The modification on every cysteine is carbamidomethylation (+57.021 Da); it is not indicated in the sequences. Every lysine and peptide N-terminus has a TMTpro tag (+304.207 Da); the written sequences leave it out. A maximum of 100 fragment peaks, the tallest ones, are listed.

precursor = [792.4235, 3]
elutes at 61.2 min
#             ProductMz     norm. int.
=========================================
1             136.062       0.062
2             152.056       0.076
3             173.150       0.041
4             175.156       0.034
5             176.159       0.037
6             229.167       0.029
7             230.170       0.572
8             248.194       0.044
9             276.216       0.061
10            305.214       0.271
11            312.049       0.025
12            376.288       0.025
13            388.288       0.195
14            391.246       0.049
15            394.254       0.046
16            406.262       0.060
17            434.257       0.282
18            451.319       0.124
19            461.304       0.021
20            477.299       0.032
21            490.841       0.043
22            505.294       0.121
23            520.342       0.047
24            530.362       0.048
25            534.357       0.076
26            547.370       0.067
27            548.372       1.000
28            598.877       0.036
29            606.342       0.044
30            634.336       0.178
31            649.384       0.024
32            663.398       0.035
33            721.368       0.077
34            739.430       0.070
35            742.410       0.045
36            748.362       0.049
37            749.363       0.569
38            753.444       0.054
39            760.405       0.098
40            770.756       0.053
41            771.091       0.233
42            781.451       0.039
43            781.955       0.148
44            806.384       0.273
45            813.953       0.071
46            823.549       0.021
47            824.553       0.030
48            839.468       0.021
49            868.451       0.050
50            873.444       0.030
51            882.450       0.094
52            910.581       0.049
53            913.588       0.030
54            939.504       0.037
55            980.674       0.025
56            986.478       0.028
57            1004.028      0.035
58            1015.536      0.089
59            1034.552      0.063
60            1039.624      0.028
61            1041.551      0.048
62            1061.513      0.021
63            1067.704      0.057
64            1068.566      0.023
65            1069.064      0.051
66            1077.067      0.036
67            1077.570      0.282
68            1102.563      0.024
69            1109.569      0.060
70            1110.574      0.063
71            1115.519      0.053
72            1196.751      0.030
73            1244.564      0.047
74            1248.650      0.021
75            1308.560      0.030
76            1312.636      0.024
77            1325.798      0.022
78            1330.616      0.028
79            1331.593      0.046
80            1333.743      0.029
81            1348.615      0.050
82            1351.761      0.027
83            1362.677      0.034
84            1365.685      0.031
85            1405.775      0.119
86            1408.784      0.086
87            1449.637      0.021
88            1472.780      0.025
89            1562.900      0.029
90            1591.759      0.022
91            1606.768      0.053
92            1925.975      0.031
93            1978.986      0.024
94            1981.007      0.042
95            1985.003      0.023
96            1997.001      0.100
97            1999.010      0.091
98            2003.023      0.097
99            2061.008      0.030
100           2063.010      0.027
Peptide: EAEDGPM[+15.9949]EESKPK
Confidence: 75%
Next best: EAEDGP[+15.9949]MEESKPK, probability 25%
Fragment assignments, assuming the first: 548.372 [y2], 749.363 [b4], 434.257 [b1], 806.384 [b5], 305.214 [intact tag], 771.091 [parent-CH4SO+++], 634.336 [b3], 781.955 [y9-CH4SO++], 451.319 [y1], 505.294 [b2], 721.368 [a4], 534.357 [y4++], 813.953 [y9++], 406.262 [a1], 1067.704 [y4], 1115.519 [b8-CH4SO], 530.362 [y2-H2O], 1244.564 [b9-CH4SO], 1331.593 [b10-CH4SO], 606.342 [a3], 490.841 [y3++], 598.877 [y5++], 663.398 [y6++], 477.299 [a2], 1308.560 [b9], 1196.751 [y5], 1562.900 [y9-CH4SO], 986.478 [b7-CH4SO], 980.674 [y3], 649.384 [internal ESK], 1325.798 [y6]

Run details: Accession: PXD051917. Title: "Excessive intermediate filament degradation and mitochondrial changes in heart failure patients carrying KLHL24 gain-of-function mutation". The sample originates from Homo sapiens. Proteolysis: trypsin. Run on Orbitrap Exploris 480, fragmented with HCD.